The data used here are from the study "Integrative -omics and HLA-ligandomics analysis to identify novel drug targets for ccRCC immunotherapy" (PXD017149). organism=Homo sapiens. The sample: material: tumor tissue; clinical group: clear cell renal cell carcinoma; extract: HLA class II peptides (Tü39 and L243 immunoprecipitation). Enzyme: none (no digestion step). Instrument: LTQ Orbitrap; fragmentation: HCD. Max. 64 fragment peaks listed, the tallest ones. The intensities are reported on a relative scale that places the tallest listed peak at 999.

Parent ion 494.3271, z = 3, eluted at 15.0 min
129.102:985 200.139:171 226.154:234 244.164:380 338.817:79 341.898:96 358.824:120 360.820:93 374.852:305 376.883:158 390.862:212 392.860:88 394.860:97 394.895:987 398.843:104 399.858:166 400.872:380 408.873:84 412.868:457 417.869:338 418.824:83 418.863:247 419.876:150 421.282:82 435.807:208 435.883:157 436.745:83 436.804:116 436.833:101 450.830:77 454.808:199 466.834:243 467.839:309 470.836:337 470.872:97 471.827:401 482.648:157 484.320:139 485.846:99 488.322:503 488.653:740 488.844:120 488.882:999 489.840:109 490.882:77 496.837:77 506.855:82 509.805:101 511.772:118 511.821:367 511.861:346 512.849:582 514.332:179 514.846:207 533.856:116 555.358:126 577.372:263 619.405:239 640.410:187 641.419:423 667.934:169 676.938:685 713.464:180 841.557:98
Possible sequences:
#1 KAKSPKKAKAAKPK (very high)
Modified residues: none | Elemental formula: C67H125N21O16 | Calculated monoisotopic mass: 1479.9613 Da | Error: -1.2 ppm | Bonds covered: 10 of 13 | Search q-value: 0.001 | Protein match: Histone H1.4 (H1-4, P10412) | Position in protein: 169-182 | Protein's organism: Homo sapiens | Stretches of unproven order: P5-K6, A8-K9
Assigned peaks:
mz,ion
129.102,y1-H2O
200.139,b2
226.154,y2-H2O
244.164,y2
421.282,y8^2
484.320,b9^2
488.322,parent-H2O^3
488.653,parent-NH3^3
514.332,y5
533.856,y10^2
555.358,b11^2
577.372,y11^2
619.405,b12^2
640.410,b6
641.419,y12^2
667.934,b13^2
676.938,y13^2
713.464,y7
841.557,y8